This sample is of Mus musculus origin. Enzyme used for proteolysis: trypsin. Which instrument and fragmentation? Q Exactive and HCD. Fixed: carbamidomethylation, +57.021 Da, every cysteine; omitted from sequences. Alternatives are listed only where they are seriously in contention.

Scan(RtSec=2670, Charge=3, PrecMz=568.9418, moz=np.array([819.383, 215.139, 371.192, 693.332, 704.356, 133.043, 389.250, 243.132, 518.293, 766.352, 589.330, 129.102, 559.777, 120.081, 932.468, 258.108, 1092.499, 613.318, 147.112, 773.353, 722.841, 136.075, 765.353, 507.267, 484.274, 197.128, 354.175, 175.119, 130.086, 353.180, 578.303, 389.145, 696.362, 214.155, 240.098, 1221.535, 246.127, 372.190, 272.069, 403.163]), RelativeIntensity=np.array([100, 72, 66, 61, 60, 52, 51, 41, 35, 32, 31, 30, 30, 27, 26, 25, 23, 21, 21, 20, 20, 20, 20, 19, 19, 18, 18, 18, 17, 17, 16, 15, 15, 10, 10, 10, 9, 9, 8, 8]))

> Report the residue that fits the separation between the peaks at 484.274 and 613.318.
The gap equals 129.044 and corresponds to glutamate (E), which has a residue mass of 129.043.

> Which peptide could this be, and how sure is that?
LEQLECLDDAEK[GG]K (secure)

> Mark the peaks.
129.102: y1-H2O
130.086: y1-NH3
133.043: imm C(cam)
147.112: y1
215.139: a2
240.098: int. EQ-H2O
243.132: b2
258.108: int. EQ
353.180: b3-H2O
354.175: int. EK[GG]-H2O
371.192: b3
372.190: int. EK[GG]
389.145: int. CLD
389.250: y2
403.163: int. LEC
484.274: b4
518.293: y3
589.330: y4
613.318: b5
704.356: y5
722.841: y11-H2O^2
773.353: b6
819.383: y6
932.468: y7
1092.499: y8
1221.535: y9

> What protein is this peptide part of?
NEDD8 ultimate buster 1 (Nub1, P54729), residues 293 to 305.

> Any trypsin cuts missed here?
No.

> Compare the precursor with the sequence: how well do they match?
Theoretical m/z = 568.9418, thus error = 0.0 ppm.

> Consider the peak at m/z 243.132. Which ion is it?
m/z 243.132 is b2: the first 2 residues (LE), charge 1+.